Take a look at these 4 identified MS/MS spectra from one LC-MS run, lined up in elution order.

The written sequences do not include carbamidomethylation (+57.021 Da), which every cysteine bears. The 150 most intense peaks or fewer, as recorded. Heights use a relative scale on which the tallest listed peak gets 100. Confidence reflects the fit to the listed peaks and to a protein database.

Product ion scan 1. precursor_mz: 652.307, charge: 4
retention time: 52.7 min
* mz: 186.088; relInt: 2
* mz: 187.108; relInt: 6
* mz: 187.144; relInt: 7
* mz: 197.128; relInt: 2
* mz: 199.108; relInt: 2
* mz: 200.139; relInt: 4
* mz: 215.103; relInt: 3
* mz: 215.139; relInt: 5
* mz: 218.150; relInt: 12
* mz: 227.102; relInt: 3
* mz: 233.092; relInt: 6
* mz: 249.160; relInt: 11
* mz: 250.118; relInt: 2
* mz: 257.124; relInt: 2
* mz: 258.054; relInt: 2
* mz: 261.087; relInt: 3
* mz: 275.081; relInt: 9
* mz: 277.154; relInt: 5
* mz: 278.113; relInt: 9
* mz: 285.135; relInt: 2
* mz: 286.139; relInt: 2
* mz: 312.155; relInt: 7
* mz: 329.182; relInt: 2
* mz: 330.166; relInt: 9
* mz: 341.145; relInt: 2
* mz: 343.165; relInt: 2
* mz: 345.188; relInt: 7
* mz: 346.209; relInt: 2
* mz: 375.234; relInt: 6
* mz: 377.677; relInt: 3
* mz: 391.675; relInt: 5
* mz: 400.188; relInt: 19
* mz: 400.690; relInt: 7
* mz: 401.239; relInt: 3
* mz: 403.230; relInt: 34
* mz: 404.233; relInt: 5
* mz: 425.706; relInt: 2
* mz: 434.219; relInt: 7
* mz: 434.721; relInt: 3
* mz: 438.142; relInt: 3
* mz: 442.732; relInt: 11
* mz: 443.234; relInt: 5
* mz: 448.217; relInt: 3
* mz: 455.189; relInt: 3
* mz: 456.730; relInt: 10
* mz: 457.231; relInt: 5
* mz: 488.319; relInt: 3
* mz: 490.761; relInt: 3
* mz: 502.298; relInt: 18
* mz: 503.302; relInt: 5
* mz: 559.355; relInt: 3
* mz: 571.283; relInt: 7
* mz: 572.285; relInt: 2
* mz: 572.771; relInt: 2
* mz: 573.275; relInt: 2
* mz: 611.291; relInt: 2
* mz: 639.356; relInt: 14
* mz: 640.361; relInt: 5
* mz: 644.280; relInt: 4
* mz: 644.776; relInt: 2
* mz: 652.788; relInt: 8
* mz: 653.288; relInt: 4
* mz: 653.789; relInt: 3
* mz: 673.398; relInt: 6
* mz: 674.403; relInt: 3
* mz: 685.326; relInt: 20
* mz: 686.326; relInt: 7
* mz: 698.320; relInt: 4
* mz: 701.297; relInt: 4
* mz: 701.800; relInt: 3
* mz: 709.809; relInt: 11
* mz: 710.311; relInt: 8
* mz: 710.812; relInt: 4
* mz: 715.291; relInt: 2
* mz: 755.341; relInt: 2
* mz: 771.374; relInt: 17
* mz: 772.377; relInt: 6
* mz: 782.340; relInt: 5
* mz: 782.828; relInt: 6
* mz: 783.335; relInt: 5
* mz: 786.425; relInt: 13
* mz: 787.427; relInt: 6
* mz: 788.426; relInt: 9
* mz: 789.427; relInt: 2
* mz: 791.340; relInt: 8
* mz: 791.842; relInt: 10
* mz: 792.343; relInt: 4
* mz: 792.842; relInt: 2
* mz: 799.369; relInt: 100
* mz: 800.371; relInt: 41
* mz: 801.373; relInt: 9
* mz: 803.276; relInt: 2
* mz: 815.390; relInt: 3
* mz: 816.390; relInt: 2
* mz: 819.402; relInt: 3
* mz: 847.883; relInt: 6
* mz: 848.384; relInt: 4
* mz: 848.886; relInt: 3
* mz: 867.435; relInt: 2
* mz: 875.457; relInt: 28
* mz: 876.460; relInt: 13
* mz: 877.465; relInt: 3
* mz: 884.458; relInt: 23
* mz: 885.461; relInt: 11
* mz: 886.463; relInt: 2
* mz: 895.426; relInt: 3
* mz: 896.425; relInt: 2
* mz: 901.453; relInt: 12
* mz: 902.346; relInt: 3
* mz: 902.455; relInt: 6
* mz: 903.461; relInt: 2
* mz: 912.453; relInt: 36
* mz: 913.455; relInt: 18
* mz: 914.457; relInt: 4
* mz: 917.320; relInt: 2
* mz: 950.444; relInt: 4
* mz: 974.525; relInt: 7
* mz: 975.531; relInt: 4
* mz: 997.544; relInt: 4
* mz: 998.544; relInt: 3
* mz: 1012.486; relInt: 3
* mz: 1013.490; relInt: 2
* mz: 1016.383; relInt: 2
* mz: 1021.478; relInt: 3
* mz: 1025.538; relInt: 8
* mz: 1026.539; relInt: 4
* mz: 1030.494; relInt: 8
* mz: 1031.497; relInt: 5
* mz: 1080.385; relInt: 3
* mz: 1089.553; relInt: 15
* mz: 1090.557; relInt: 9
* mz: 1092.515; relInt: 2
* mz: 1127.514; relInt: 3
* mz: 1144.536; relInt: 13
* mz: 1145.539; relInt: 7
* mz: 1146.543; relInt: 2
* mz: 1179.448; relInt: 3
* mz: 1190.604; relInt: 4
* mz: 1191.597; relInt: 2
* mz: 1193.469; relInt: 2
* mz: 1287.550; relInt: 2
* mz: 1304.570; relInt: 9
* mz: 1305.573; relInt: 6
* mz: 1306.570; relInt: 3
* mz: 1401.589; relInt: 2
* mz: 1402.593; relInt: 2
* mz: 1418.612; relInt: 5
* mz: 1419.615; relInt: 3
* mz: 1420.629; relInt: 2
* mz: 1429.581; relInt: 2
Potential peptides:
  TSRPENNIIYNCNEDFHVGQAK: very high
Calculated mass: 2605.1979 Da | Bond coverage: 17 of 21
Labelled peaks:
186.088: internal-GQ
199.108: internal-PE-CO
200.139: y2-H2O
218.150: y2
227.102: internal-PE
249.160: internal-IY-CO
250.118: internal-YN-CO
257.124: internal-GQA
275.081: internal-NC
277.154: internal-IY
278.113: internal-YN
285.135: internal-FH
329.182: y3-NH3
341.145: internal-PEN
343.165: b6²⁺
345.188: b3
346.209: y3
391.675: b7-NH3²⁺
400.188: b7²⁺
400.690: b7²⁺ M+1
403.230: y4
404.233: y4 M+1
438.142: internal-YNC
448.217: b8-NH3²⁺
455.189: internal-PENN
456.730: b8²⁺
457.231: b8²⁺ M+1
502.298: y5
503.302: y5 M+1
571.283: b5
572.285: b5 M+1
572.771: y10²⁺
573.275: y10²⁺ M+1
639.356: y6
640.361: y6 M+1
644.280: y11-NH3²⁺
644.776: y11-NH3²⁺ M+1
685.326: b6
686.326: b6 M+1
701.297: y12-NH3²⁺
701.800: y12-NH3²⁺ M+1
709.809: y12²⁺
710.311: y12²⁺ M+1
710.812: y12²⁺ M+2
771.374: a7
772.377: a7 M+1
782.340: b7-NH3
782.828: y13-NH3²⁺
783.335: y13-NH3²⁺ M+1
786.425: y7
787.427: y7 M+1
791.340: y13²⁺
791.842: y13²⁺ M+1
792.343: y13²⁺ M+2
792.842: y13²⁺ M+3
799.369: b7
800.371: b7 M+1
801.373: b7 M+2
847.883: y14²⁺
848.384: y14²⁺ M+1
848.886: y14²⁺ M+2
884.458: a8
885.461: a8 M+1
886.463: a8 M+2
895.426: b8-NH3
896.425: b8-NH3 M+1
901.453: y8
902.455: y8 M+1
903.461: y8 M+2
912.453: b8
913.455: b8 M+1
914.457: b8 M+2
997.544: a9
998.544: a9 M+1
1012.486: y9-H2O
1013.490: y9-H2O M+1
1025.538: b9
1026.539: b9 M+1
1030.494: y9
1031.497: y9 M+1
1127.514: y10-NH3
1144.536: y10
1145.539: y10 M+1
1146.543: y10 M+2
1287.550: y11-NH3
1304.570: y11
1305.573: y11 M+1
1306.570: y11 M+2
1401.589: y12-NH3
1402.593: y12-NH3 M+1
1418.612: y12
1419.615: y12 M+1
1420.629: y12 M+2

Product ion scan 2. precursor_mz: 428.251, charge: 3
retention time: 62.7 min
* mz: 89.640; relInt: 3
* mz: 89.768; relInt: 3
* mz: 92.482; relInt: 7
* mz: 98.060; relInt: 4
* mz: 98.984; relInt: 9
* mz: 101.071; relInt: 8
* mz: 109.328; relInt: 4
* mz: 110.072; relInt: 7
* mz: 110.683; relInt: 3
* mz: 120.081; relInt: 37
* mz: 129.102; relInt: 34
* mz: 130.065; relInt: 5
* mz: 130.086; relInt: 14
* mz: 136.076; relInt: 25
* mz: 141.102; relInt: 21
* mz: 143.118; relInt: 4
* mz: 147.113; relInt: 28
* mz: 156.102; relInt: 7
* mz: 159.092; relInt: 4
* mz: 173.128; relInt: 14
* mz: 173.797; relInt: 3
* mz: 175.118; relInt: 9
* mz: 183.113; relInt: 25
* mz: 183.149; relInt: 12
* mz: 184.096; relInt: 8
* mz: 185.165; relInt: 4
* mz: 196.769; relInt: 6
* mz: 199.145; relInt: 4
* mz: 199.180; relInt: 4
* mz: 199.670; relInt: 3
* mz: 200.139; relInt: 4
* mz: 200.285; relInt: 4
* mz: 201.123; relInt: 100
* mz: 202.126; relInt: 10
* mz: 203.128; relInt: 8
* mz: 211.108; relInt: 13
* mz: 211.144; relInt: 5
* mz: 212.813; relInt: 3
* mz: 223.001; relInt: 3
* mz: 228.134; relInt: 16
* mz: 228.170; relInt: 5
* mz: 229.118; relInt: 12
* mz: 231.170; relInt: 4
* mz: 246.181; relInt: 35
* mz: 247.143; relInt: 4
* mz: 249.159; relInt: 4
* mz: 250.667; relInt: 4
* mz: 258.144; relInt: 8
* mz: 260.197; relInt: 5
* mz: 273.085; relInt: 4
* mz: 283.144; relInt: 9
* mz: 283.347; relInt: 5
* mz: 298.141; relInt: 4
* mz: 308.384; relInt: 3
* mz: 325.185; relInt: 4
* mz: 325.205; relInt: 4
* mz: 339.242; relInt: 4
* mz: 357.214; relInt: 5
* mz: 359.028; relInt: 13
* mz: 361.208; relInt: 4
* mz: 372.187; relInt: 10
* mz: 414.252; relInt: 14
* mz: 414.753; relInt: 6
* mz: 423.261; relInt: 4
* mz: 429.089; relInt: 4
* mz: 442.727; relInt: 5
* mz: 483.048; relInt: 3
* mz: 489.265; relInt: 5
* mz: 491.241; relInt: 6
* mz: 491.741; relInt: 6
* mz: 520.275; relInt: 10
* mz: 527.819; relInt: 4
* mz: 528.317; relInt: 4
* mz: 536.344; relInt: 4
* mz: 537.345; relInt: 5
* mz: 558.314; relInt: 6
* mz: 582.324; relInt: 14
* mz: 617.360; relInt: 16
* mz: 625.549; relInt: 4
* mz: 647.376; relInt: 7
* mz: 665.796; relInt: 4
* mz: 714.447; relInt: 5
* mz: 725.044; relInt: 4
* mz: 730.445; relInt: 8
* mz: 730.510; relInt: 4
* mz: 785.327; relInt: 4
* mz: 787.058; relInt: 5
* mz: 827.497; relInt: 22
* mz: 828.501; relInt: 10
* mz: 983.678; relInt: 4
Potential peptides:
  DLLNPIKQDVK: very high
Calculated mass: 1281.7293 Da | Bond coverage: 8 of 10
Labelled peaks:
101.071: imm Q
129.102: y1-H2O
130.086: y1-NH3
147.113: y1
201.123: a2
202.126: a2 M+1
211.108: b2-H2O
228.170: y2-H2O
229.118: b2
246.181: y2
325.185: internal-LNP
357.214: y6-NH3²⁺
361.208: y3
372.187: internal-KQD
414.252: y7²⁺
414.753: y7²⁺ M+1
489.265: y4
527.819: y9²⁺
528.317: y9²⁺ M+1
582.324: internal-PIKQD
617.360: y5
730.445: y6
827.497: y7
828.501: y7 M+1

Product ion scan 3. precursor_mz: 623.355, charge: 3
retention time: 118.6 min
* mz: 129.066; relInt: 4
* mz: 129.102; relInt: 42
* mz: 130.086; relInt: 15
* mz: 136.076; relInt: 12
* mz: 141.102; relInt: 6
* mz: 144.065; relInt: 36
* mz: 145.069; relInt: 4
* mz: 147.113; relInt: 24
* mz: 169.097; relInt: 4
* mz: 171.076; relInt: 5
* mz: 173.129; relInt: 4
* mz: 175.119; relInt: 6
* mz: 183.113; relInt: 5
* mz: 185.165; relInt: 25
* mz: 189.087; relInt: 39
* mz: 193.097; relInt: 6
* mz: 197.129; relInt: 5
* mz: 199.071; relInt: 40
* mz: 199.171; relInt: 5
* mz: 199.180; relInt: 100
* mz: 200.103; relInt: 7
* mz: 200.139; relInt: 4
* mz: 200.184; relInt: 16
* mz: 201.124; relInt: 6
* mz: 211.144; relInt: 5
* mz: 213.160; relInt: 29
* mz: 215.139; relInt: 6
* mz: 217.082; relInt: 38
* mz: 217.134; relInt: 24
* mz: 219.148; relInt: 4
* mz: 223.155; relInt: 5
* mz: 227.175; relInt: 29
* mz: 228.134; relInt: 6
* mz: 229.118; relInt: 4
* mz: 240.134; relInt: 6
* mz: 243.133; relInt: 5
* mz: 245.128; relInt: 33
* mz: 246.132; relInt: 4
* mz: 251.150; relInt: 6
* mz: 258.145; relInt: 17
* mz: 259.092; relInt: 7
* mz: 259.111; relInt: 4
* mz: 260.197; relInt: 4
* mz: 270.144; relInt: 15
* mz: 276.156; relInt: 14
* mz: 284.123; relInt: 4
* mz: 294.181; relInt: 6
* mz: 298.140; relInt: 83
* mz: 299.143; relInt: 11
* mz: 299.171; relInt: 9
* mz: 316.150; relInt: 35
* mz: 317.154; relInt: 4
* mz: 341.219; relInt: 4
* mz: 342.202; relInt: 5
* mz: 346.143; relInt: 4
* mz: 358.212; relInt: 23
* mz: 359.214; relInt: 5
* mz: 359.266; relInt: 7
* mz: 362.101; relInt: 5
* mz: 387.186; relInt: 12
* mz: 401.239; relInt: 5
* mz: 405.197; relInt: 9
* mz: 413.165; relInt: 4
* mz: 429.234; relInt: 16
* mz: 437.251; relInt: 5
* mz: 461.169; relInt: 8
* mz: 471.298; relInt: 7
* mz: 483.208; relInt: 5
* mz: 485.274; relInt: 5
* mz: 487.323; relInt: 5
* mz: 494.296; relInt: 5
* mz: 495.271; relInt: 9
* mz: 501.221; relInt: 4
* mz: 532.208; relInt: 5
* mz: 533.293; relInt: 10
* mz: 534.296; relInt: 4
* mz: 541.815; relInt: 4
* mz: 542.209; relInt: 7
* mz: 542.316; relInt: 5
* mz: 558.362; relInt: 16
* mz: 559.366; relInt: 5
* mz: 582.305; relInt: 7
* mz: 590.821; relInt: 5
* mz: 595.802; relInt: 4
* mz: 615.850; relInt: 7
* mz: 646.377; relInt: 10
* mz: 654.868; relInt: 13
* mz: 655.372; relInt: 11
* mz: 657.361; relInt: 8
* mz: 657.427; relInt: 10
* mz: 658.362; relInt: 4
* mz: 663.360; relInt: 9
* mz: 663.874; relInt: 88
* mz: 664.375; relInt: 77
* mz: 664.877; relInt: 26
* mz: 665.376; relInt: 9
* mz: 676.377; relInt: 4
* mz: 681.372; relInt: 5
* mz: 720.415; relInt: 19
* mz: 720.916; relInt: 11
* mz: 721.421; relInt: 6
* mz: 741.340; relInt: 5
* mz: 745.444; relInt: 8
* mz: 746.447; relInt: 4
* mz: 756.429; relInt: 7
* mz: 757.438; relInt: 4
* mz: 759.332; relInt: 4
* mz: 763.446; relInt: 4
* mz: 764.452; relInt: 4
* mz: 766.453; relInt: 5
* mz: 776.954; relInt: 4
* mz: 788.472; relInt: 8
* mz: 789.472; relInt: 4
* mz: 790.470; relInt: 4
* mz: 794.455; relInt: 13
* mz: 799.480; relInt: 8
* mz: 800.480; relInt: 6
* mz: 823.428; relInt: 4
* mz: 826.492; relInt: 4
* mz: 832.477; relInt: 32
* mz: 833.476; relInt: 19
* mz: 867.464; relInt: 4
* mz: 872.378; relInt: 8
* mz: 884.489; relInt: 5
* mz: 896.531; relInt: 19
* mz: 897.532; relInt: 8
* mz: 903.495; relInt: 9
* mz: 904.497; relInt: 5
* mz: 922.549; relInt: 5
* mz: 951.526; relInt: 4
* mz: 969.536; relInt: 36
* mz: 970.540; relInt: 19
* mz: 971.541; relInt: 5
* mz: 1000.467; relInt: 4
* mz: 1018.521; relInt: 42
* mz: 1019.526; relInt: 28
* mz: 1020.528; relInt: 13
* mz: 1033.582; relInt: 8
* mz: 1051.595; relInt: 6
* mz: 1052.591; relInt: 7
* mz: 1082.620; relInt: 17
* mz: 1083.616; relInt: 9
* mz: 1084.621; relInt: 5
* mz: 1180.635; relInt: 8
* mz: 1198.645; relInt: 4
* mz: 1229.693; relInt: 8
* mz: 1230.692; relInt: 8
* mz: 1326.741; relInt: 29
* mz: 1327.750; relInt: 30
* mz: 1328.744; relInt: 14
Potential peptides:
  DTVIIPFLHSVLKEEK: very high
Calculated mass: 1867.0455 Da | Bond coverage: 14 of 15
Labelled peaks:
129.102: y1-H2O
130.086: y1-NH3
147.113: y1
173.129: internal-TV-CO
183.113: internal-TV-H2O
185.165: internal-VI-CO
189.087: a2
199.071: b2-H2O
201.124: internal-TV
211.144: internal-IP
213.160: internal-VI
217.082: b2
217.134: internal-PF-CO
223.155: internal-LH-CO
245.128: internal-PF
246.132: internal-PF M+1
251.150: internal-LH
258.145: y2-H2O
259.092: internal-EE
276.156: y2
298.140: b3-H2O
299.143: b3-H2O M+1
316.150: b3
317.154: b3 M+1
358.212: internal-IPF
359.214: internal-IPF M+1
387.186: y3-H2O
401.239: a4
405.197: y3
429.234: b4
437.251: internal-LHSV
471.298: internal-IIPF
485.274: y8²⁺
495.271: internal-PFLH
533.293: y4
534.296: y4 M+1
541.815: y9²⁺
542.316: b5
582.305: internal-PFLHS
646.377: y5
654.868: y11-H2O²⁺
655.372: y11-H2O²⁺ M+1
663.874: y11²⁺
664.375: y11²⁺ M+1
664.877: y11²⁺ M+2
665.376: y11²⁺ M+3
681.372: internal-PFLHSV
720.415: y12²⁺
720.916: y12²⁺ M+1
721.421: y12²⁺ M+2
745.444: y6
746.447: y6 M+1
776.954: y13²⁺
826.492: y14²⁺
832.477: y7
833.476: y7 M+1
951.526: y8-H2O
969.536: y8
970.540: y8 M+1
971.541: y8 M+2
1082.620: y9
1083.616: y9 M+1
1084.621: y9 M+2
1229.693: y10
1230.692: y10 M+1
1326.741: y11
1327.750: y11 M+1
1328.744: y11 M+2
Likely interfering peptide: LIDDMVAQVLK, 2+, precursor 622.85. Ions: b2 227.175, y2 260.197, b3 342.202, y3 359.266, y4 487.323, y5 558.362, y6 657.427, y7 788.472, y8 903.495, y9 1018.521

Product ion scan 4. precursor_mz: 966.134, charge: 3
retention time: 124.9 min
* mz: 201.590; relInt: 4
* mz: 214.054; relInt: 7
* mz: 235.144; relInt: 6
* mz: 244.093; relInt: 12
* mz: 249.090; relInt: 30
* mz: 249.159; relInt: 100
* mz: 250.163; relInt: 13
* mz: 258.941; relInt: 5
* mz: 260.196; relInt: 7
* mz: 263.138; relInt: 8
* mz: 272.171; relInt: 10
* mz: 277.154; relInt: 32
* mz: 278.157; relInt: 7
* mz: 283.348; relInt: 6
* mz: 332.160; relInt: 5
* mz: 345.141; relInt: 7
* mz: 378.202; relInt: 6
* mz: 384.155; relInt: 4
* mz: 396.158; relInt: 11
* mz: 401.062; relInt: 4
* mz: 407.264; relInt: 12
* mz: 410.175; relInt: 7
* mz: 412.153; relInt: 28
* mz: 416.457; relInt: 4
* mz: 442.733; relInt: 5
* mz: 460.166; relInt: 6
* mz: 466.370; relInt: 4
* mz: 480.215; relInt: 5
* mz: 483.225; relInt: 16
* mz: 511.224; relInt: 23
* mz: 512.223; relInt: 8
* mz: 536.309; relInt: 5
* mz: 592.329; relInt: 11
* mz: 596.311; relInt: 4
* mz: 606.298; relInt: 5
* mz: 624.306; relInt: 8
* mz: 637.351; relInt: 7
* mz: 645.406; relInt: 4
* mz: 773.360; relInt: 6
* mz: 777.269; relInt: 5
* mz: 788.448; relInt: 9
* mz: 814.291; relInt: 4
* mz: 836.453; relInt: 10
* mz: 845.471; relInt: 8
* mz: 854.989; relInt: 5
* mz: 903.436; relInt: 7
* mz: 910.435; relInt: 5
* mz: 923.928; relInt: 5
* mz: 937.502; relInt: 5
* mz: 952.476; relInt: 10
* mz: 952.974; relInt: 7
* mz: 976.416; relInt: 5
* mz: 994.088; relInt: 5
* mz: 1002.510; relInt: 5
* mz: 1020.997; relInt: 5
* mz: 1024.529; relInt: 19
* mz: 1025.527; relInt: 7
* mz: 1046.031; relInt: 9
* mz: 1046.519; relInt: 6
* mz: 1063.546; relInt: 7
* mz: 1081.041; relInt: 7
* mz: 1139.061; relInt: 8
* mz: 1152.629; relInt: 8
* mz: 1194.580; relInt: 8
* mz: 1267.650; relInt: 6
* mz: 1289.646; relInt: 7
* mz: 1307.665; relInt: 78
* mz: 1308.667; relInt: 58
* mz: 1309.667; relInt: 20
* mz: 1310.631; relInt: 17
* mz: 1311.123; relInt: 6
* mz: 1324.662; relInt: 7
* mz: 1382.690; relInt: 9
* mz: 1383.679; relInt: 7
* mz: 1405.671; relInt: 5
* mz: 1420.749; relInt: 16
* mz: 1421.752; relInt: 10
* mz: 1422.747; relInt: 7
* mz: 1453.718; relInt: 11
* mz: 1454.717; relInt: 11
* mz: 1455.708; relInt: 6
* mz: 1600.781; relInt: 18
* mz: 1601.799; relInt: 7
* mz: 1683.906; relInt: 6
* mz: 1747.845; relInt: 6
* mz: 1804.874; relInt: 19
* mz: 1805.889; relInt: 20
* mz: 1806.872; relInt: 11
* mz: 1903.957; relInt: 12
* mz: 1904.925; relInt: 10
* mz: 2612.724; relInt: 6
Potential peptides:
  YITDQDASVVGFFADDKSTAQTEFLK: very high
Calculated mass: 2895.3814 Da | Bond coverage: 18 of 25
Labelled peaks:
249.159: a2
250.163: a2 M+1
260.196: y2
277.154: b2
278.157: b2 M+1
345.141: internal-TDQ
378.202: b3
407.264: y3
460.166: internal-TDQD
536.309: y4
637.351: y5
836.453: y7
937.502: y8
952.476: y17²⁺
952.974: y17²⁺ M+1
976.416: b9-NH3
1024.529: y9
1025.527: y9 M+1
1081.041: y20²⁺
1152.629: y10
1267.650: y11
1310.631: y24²⁺
1311.123: y24²⁺ M+1
1382.690: y12
1453.718: y13
1454.717: y13 M+1
1455.708: y13 M+2
1600.781: y14
1747.845: y15
1804.874: y16
1805.889: y16 M+1
1903.957: y17

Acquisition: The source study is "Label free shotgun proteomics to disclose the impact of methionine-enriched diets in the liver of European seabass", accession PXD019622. The sample was sourced from Dicentrarchus labrax. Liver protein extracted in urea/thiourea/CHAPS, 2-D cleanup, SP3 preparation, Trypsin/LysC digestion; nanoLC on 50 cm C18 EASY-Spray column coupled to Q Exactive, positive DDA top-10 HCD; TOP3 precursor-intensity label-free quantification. Experimental condition: material: liver; time: 85 days of feeding. Digestion of the proteins employed trypsin. Mass spectrometer used: Q Exactive.